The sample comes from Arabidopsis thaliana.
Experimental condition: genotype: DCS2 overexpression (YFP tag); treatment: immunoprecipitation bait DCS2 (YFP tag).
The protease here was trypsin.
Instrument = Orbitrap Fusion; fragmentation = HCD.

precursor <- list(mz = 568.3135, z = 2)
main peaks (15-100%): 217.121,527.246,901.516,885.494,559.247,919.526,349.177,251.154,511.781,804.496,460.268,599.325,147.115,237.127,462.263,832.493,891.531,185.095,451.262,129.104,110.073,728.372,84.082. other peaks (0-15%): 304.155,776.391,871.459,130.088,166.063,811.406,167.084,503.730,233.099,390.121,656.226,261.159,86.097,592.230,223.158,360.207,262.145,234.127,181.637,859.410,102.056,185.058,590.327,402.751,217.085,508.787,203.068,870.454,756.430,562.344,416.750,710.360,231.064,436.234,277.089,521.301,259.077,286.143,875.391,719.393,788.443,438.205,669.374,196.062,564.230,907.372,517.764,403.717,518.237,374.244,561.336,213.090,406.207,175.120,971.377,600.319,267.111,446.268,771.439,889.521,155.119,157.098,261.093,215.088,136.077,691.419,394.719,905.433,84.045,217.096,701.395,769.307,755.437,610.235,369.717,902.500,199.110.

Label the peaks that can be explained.
y2 +PT 217.121
y3 +S 304.155
y7 771.439
y8 +N 885.494
y9(2+) +H 511.781
b2 +LH 251.154
b4 +NR 521.301
b6(2+) +PT 360.207
b7 +I 832.493
b7(2+) 416.750
b8 +S 919.526
b8(2+) 460.268
b9(2+) +P 508.787
y1-H2O 102.056
y2-H2O 199.110
y3-H2O 286.143
b6-H2O 701.395
b8-H2O 901.516
b8-NH3 902.500
b8-H2O(2+) 451.262
a2 223.158
a7 804.496
a8 891.531
Imm-L/I 86.097
Imm-H 110.073

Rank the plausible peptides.
LHNRPTISPT (confidence 0.99)

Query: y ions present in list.
y2, y3, y7, y8 and y9.